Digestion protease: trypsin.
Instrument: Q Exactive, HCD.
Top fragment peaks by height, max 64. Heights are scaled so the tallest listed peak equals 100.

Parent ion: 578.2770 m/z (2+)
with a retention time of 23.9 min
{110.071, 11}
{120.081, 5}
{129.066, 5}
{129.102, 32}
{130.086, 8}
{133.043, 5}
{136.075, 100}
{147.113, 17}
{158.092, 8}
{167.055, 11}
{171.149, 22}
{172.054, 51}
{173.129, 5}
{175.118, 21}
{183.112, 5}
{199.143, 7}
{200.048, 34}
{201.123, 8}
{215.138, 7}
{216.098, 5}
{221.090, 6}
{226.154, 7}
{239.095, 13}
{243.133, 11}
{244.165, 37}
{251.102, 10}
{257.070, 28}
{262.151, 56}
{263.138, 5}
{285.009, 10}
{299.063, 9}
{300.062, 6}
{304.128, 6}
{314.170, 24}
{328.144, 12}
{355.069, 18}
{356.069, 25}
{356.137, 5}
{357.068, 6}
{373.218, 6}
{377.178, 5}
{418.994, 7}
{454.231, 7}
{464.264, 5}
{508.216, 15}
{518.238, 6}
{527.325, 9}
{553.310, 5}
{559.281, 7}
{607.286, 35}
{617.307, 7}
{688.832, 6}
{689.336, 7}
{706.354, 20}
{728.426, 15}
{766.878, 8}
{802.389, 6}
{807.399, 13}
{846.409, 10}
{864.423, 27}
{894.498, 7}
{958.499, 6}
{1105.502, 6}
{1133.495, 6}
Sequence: GAYGTVVMDSR - confident
Formula: C48H78N14O17S
Mass error: +0.4 ppm
Order taken from the database: G1-A2
Peaks accounted for:
ion	m/z
y1 +R	175.118
y2 +S	262.151
y3 +D	377.178
y4 +M	508.216
y5 +V	607.286
y6 +V	706.354
y7 +T	807.399
y8 +G	864.423
b2 +GA	129.066
y1-NH3	158.092
y8-H2O	846.409
immonium Y	136.075